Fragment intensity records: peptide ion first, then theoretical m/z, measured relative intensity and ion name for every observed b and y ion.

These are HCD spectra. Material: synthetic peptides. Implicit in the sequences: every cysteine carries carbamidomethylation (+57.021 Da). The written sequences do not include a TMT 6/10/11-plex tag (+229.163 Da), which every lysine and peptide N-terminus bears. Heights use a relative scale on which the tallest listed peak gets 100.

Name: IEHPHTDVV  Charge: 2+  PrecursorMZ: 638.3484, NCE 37
217.155/3 y2+
343.254/10 b1+
353.708/3 b4++
422.237/25 b5++
472.297/46 b2+
472.761/5 b6++
530.275/88 b7++
570.288/4 y5+
579.809/14 b8++
609.356/100 b3+
667.341/10 y6+
706.409/4 b4+
843.467/3 b5+

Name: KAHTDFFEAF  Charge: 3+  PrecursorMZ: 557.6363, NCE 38
166.086/32 y1+
237.123/9 y2+
329.736/2 b2++
398.266/9 b3++
448.790/4 b4++
506.303/100 b5++
579.837/35 b6++
587.428/2 b1+
653.371/14 b7++
658.465/1 b2+
717.893/10 b8++
753.411/1 b9++

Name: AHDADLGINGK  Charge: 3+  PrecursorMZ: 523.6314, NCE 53
219.637/70 b2++
277.150/100 b3++
301.207/44 b1+
312.669/21 b4++
370.182/38 b5++
376.276/15 y1+
433.297/26 y2+
438.266/32 b2+
547.340/24 y3+
553.293/33 b3+
624.330/6 b4+
660.424/1 y4+
717.446/2 y5+
739.357/26 b5+
852.441/1 b6+
909.463/2 b7+

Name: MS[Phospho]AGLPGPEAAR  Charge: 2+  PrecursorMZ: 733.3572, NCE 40
175.119/100 y1+
246.156/7 y2+
317.193/41 y3+
349.185/2 y7++
361.211/30 b1+
528.209/3 b2+
543.289/10 y5+
600.310/6 y6+
656.268/7 b4+
697.363/47 y7+
769.352/7 b5+
810.447/5 y8+
867.468/11 y9+
923.426/2 b7+
938.505/14 y10+

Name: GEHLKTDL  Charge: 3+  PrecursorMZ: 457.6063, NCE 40
132.102/3 y1+
247.129/3 y2+
277.150/39 b3++
287.192/8 b1+
333.692/4 b4++
416.234/100 b2+
478.292/1 y6++
512.321/6 b5++
553.293/69 b3+
620.359/2 b7++
666.377/5 b4+
705.434/15 y4+
818.518/4 y5+

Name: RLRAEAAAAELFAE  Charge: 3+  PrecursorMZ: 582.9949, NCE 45
148.060/36 y1+
219.098/19 y2+
328.232/1 b3++
363.750/2 b4++
386.271/3 b1+
428.272/8 b5++
463.790/4 b6++
499.309/14 b7++
534.827/32 b8++
570.346/36 b9++
634.867/100 b10++
691.409/8 b11++
1139.685/2 b9+
1268.727/2 b10+